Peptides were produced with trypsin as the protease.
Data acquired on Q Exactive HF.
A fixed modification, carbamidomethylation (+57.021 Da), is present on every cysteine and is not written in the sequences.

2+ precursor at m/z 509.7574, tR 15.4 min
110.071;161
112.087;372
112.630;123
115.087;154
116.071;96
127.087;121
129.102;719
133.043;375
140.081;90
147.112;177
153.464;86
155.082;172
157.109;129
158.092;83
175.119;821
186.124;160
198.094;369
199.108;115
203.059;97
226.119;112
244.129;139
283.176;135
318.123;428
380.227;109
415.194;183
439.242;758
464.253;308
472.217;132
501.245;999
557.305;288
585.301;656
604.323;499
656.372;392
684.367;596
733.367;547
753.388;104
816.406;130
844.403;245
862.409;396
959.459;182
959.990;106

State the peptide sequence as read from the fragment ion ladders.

Precursor at m/z 509.7574 and 2+, hence neutral mass 1017.500 Da.

The y series is read from the C-terminus and starts from water plus a proton (19.018):
y1 175.119: +156.101 = R
y 604.323: +429.204 = a stretch that the mass alone does not identify
y 733.367: +129.044 = E
y 862.409: +129.042 = E
From the final y ion to the full peptide (MH+): 156.10 = R

In the b series, reading runs from the N-terminus and begins at a proton (1.007):
b 415.194: +414.187 = a stretch that the mass alone does not identify
b 472.217: +57.023 = G
b 585.301: +113.084 = L/I
b 684.367: +99.066 = V
b 844.403: +160.036 = C(+57.02)
How far from the last b ion to MH+ minus water? 156.09 = R

The matching sequence is REEGLVCR, which has a calculated mass of 1017.503 Da. The mass differences alone cannot distinguish L from I.

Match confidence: secure, 99%
Peak assignments: imm(R-NH3) = 112.09, imm(C(cam)) = 133.04, y1-H2O = 157.11, y1-NH3 = 158.09, y1 = 175.12, y2-NH3 = 318.12, b3 = 415.19, b4 = 472.22, prec-NH3(2+) = 501.25, a5 = 557.31, b5 = 585.30, y5 = 604.32, a6 = 656.37, b6 = 684.37, y6 = 733.37, a7 = 816.41, b7 = 844.40, y7 = 862.41